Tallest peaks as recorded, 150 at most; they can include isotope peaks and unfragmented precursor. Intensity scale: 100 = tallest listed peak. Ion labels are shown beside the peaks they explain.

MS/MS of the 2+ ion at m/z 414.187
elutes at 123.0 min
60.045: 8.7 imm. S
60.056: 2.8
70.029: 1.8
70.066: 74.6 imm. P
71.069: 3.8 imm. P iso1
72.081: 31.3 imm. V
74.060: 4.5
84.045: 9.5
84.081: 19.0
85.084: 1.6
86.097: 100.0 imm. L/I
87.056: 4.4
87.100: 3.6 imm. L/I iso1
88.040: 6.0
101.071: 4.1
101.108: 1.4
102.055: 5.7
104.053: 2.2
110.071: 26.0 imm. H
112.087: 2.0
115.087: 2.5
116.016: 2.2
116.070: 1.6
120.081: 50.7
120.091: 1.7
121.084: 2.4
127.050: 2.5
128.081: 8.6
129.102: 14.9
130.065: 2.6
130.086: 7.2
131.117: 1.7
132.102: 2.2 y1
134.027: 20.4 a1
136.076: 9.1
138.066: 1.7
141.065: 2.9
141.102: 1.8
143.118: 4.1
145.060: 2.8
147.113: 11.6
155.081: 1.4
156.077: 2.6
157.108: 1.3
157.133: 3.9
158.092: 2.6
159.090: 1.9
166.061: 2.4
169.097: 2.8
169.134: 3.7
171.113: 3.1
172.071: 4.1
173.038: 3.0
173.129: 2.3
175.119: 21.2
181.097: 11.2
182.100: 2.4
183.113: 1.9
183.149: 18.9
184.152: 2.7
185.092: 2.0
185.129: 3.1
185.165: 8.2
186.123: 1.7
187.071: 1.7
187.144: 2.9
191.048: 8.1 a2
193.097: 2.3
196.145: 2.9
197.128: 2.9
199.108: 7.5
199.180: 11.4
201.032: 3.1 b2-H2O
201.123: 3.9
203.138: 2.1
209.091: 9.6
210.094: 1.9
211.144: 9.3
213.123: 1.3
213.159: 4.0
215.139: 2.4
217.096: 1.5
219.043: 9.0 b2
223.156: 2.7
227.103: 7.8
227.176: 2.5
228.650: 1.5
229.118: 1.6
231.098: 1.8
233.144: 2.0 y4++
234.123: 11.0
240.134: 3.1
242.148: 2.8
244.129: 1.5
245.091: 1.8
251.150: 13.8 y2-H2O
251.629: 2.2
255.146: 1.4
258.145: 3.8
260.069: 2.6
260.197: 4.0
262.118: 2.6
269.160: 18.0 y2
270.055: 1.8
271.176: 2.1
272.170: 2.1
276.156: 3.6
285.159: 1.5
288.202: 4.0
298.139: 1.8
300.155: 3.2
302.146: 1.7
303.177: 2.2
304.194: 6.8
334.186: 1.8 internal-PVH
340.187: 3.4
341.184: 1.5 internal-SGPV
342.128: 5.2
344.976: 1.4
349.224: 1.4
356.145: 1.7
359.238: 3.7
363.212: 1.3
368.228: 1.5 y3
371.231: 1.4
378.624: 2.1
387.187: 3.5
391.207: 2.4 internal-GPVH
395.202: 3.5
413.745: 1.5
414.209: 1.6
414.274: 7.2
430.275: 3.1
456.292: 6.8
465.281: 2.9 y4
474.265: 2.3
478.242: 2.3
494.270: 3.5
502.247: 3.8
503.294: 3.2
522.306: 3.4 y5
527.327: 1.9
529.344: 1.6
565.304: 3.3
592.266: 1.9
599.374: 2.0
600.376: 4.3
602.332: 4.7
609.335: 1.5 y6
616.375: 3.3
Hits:
1. C(cm)GSGPVHI (prob. 0.35)
Precursor neutral mass: 826.359 Da

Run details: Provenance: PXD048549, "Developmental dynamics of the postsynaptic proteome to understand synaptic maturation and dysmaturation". The study's record names Callithrix jacchus and Mus musculus. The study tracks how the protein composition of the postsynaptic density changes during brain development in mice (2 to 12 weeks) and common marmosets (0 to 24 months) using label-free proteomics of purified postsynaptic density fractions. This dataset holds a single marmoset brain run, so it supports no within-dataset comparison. Conditions of this sample: health: normal; time: adult; extract: postsynaptic density fraction. enzyme=trypsin. Mass spectrometer Q Exactive HF-X, fragmentation HCD.